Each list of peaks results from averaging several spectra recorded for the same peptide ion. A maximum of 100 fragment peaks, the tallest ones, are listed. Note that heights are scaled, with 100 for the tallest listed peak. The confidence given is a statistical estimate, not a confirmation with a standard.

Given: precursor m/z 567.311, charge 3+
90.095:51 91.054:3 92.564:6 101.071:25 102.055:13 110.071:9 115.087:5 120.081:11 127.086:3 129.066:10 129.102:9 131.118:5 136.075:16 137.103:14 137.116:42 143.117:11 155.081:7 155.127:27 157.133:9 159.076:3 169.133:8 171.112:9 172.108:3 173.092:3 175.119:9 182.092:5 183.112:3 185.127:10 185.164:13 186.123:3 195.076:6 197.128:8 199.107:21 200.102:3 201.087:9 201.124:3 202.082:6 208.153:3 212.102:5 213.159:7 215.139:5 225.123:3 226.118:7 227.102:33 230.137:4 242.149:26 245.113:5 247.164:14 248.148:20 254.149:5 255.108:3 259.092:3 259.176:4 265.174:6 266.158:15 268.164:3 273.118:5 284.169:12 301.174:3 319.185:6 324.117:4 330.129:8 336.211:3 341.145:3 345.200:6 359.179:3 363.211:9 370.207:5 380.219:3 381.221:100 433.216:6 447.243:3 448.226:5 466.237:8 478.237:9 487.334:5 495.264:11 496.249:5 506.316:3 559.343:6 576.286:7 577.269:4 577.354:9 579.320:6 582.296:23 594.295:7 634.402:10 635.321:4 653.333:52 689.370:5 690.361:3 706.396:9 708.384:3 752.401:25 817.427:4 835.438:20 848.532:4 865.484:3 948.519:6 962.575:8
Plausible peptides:
  GAIQK(+8)AEEIVASNPEK(+8) - 99%
Chemical formula: C60[13C]12H122N16[15N]4O26
Matched intensity: 65%
Bond coverage: 14 of 15
Protein match: Cysteine synthase A (cysK, P0ABK5)
Residues: 122-137
Residues the ladder does not order: G1-A2
Fragment assignments: {"a2": 101.071, "imm. E": 102.055, "b2": 129.066, "y1-H2O": 137.116, "VA-CO internal": 143.117, "y1": 155.127, "AI-CO internal": 157.133, "AS internal": 159.076, "VA internal": 171.112, "AE-CO internal": 173.092, "AI internal": 185.127, "IV-CO internal": 185.164, "PE-CO internal": 199.107, "AE internal": 201.087, "SN internal": 202.082, "K(+8)A internal": 208.153, "NP internal": 212.102, "IV internal": 213.159, "PE internal": 227.102, "b3": 242.149, "ASN-H2O internal": 255.108, "EE internal": 259.092, "QK(+8) internal": 265.174, "y2-H2O": 266.158, "ASN internal": 273.118, "y2": 284.169, "AEE internal": 330.129, "QK(+8)A internal": 336.211, "NPE internal": 341.145, "y3-H2O": 363.211, "b4": 370.207, "y3": 381.221, "K(+8)AEE internal": 466.237, "y4-NH3": 478.237, "y4": 495.264, "b5": 506.316, "b6-H2O": 559.343, "b6": 577.354, "y5": 582.296, "y6-H2O": 635.321, "y6": 653.333, "b7-NH3": 689.370, "b7": 706.396, "y7": 752.401, "b8-H2O": 817.427, "b8": 835.438, "y8": 865.484, "b9": 948.519}

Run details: The sample was prepared from Escherichia coli. Acquired with HCD fragmentation.